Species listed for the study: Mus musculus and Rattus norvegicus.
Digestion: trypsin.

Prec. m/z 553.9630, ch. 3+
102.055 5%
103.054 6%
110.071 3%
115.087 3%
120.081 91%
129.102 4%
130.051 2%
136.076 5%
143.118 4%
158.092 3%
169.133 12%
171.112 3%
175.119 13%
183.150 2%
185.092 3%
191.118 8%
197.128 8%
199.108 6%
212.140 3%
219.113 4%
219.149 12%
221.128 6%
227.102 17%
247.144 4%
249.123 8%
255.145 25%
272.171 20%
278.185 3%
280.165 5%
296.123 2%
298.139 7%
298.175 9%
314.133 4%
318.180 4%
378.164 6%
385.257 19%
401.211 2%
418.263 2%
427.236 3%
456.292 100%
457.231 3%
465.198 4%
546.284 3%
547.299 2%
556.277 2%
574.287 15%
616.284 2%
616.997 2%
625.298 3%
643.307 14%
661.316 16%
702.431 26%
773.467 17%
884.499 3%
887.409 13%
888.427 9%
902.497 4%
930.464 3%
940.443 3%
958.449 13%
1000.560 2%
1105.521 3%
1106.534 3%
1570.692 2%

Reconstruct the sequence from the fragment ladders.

For precursor m/z 553.9630 and charge 3+: neutral mass 1658.867 Da.

Stepping through the y ions from the C-terminus, beginning from water plus a proton (19.018):
y1 175.119: +156.101 = R
y2 272.171: +97.052 = P
y3 385.257: +113.086 = L/I
y4 456.292: +71.035 = A
y6 702.431: +246.139 = a gap that fits F + V (order open)
y7 773.467: +71.036 = A
Going from the last y ion to the whole peptide (MH+): 886.41 = an unread stretch

Start at 1.007 (a proton) and follow the b series from the N-terminus:
b2 197.128: +196.121 = a gap that fits P + V (order open)
b3 298.175: +101.047 = T
b5 574.287: +276.112 = a gap that fits E + F (order open)
b6 661.316: +87.029 = S
b8 887.409: +226.093 = a gap that fits E + P (order open)
b9 958.449: +71.040 = A
b10 1105.521: +147.072 = F

The complement of y 456.292 lies 99.07 from b 1105.521: V

These singly charged ions give only part of the sequence: [196.121 Da]T[276.112 Da]S[226.093 Da]AFVALPR. Leu and Ile weigh the same, so both are written L.

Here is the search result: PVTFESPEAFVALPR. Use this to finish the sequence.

Gap 196.121 -> PV (196.121)
Gap 276.112 -> FE (276.111)
Gap 226.093 -> PE (226.095)
The whole peptide comes to 1658.867 Da, against 1658.867 measured.

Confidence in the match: 99%
Peak labels: 175.119: y1, 272.171: y2, 385.257: y3, 456.292: y4, 278.185: y5^2, 702.431: y6, 773.467: y7, 197.128: b2, 298.175: b3, 574.287: b5, 661.316: b6, 887.409: b8, 958.449: b9, 1105.521: b10, 158.092: y1-NH3, 255.145: y2-NH3, 884.499: y8-H2O, 280.165: b3-H2O, 427.236: b4-H2O, 556.277: b5-H2O, 643.307: b6-H2O, 940.443: b9-H2O, 169.133: a2, 143.118: internal VA-CO, 171.112: internal VA, 185.092: internal SP, 191.118: internal AF-CO, 199.108: internal PE-CO, 219.113: internal AF, 219.149: internal FV-CO, 221.128: internal TF-CO, 227.102: internal PE, 247.144: internal FV, 249.123: internal TF, 296.123: internal ESP-H2O, 298.139: internal PEA, 314.133: internal ESP, 318.180: internal AFV, 378.164: internal TFE, 465.198: internal TFES, 102.055: immonium E, 120.081: immonium F, 1106.534: b10+i